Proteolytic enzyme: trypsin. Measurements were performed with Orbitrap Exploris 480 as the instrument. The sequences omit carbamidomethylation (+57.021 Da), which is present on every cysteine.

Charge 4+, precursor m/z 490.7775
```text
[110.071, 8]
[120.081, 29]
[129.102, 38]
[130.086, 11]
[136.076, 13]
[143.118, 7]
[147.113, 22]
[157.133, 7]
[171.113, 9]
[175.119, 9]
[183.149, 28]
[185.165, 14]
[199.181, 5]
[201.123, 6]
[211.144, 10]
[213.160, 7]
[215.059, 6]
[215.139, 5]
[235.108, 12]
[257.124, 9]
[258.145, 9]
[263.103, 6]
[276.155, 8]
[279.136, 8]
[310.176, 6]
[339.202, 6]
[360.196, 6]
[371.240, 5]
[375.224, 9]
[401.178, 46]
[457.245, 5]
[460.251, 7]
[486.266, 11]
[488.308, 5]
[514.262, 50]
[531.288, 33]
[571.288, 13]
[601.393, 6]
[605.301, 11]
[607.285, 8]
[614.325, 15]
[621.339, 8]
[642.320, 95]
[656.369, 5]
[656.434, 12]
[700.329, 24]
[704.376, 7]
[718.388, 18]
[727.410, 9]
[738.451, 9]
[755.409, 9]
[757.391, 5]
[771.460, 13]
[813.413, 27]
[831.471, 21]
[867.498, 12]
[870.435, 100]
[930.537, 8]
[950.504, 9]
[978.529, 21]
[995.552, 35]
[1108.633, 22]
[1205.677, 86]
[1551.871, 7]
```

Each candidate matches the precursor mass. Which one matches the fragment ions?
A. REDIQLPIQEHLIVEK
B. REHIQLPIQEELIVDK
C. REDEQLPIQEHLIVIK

A fits best.

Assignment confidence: almost certain, 99%
Interpreted peaks: {"642.320": "b5", "514.262": "b4", "401.178": "b3", "129.102": "y1-H2O", "995.552": "y8", "183.149": "int. LP-CO", "147.113": "y1", "1108.633": "y9", "978.529": "y8-NH3", "718.388": "int. PIQEHL", "614.325": "a5", "185.165": "int. IV-CO", "771.460": "y13-H2O^2+", "867.498": "y7", "605.301": "int. PIQEH", "130.086": "y1-NH3", "486.266": "a4", "211.144": "int. LP", "375.224": "y3", "727.410": "a6", "755.409": "b6", "738.451": "y6", "258.145": "y2-H2O", "276.155": "y2", "110.071": "imm H", "213.160": "int. IV", "601.393": "y5", "339.202": "int. QLP", "488.308": "y4"}